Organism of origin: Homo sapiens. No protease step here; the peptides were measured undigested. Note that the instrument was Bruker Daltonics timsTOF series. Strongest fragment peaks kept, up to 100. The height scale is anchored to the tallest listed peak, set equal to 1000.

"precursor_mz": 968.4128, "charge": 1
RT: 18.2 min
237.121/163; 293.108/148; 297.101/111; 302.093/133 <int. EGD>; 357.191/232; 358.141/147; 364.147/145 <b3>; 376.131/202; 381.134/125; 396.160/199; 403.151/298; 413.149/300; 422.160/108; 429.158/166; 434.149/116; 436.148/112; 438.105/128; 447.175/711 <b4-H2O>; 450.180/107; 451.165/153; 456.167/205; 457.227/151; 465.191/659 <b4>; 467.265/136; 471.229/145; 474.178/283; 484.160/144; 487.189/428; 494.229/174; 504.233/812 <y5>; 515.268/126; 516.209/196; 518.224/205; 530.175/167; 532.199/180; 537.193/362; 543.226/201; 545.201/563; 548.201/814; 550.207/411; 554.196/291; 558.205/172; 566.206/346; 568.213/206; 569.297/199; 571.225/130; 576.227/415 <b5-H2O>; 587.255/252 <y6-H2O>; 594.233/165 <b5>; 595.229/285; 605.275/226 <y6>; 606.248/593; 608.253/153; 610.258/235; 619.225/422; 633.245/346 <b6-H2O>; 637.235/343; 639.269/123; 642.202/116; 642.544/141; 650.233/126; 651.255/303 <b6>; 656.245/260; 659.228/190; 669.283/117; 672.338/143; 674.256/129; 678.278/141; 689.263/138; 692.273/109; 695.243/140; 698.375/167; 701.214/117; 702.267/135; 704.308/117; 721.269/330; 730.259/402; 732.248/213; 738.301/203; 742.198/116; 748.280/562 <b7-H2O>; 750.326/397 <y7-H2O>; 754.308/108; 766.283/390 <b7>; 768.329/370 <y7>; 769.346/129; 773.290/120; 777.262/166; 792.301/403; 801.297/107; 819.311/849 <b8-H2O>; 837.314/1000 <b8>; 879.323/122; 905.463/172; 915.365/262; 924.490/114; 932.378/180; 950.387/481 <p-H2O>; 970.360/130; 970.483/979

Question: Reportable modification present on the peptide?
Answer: No.

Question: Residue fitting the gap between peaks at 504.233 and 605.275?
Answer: They sit 101.042 apart, and that matches threonine (T) (residue mass 101.048).

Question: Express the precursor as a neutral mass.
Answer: The m/z less the proton mass (1.00728), all multiplied by 1, is 967.406 Da.

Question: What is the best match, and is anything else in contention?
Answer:
1) AEYTEGDAL (99%)

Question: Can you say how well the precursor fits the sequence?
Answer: The m/z should be 968.4207 in theory, so the error is -8.2 ppm.

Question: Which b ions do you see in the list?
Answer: b3, b4, b5, b6, b7 and b8.